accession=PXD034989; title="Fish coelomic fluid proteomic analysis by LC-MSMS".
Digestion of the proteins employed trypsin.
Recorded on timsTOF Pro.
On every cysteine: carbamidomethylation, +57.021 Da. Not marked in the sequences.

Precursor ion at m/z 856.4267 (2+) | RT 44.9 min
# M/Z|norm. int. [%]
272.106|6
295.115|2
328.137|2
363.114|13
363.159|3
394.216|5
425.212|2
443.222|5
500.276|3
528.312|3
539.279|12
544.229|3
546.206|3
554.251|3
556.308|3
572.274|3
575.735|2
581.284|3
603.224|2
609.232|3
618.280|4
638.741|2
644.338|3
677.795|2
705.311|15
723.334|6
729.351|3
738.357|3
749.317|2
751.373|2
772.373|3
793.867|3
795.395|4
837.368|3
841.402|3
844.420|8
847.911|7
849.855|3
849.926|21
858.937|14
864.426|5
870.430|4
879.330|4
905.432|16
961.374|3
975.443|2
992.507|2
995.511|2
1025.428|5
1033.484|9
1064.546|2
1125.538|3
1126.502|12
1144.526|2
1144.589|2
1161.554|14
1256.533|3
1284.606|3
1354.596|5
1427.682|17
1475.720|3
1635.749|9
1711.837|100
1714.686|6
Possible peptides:
- AVNHFADLTNEEVPR | 60%
Observed mass: 1710.839 Da
What each peak is:
500.276	y4
844.420	y7
847.911	precursor-NH3++
1125.538	y10-H2O
1427.682	y12
1711.837	precursor